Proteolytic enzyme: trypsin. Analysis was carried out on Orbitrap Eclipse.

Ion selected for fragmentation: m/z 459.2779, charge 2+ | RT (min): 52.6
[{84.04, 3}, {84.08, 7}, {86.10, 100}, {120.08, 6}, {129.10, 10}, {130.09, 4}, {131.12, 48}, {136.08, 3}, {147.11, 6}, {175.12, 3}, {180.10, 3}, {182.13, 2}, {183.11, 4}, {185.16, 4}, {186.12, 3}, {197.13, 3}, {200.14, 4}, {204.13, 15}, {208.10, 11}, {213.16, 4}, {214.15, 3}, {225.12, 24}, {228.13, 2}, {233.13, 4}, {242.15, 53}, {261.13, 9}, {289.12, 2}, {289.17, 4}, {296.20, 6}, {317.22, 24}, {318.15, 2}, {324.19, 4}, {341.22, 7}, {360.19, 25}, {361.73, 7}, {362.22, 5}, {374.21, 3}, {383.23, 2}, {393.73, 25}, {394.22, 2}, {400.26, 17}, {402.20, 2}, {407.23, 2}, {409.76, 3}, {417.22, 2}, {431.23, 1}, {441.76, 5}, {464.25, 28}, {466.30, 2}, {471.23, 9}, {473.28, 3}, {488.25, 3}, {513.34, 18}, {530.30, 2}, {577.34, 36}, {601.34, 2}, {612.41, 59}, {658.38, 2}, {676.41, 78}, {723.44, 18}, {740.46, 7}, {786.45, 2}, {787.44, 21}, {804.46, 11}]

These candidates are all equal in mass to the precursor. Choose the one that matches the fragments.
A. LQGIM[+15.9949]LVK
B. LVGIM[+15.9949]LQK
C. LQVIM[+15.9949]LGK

Answer: C
b and y ions matched in the spectrum: 4 for A, 4 for B and 11 for C.

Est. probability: 0.99
Matched peaks: 86.10 -> immonium L/I, 676.41 -> y6, 612.41 -> y6-CH4SO, 242.15 -> b2, 577.34 -> y5, 464.25 -> y4, 360.19 -> int(VIM[+15.9949]), 225.12 -> b2-NH3, 317.22 -> y3, 787.44 -> y7-NH3, 513.34 -> y5-CH4SO, 400.26 -> y4-CH4SO, 204.13 -> y2, 804.46 -> y7, 129.10 -> y1-H2O, 261.13 -> int(IM[+15.9949]), 740.46 -> y7-CH4SO, 84.08 -> immonium K-NH3, 341.22 -> b3, 147.11 -> y1, 324.19 -> b3-NH3, 185.16 -> int(VI-CO), 213.16 -> int(VI), 289.17 -> y5^2, 130.09 -> y1-NH3, 233.13 -> int(IM[+15.9949]-CO), 200.14 -> int(QV-CO), 84.04 -> immonium Q-NH3, 186.12 -> y2-H2O, 473.28 -> int(VIM[+15.9949]L), 214.15 -> a2, 374.21 -> int(IM[+15.9949]L), 488.25 -> int(QVIM[+15.9949]), 318.15 -> int(M[+15.9949]LG), 228.13 -> int(QV), 394.22 -> y7-NH3^2, 601.34 -> b5, 431.23 -> int(IM[+15.9949]LG)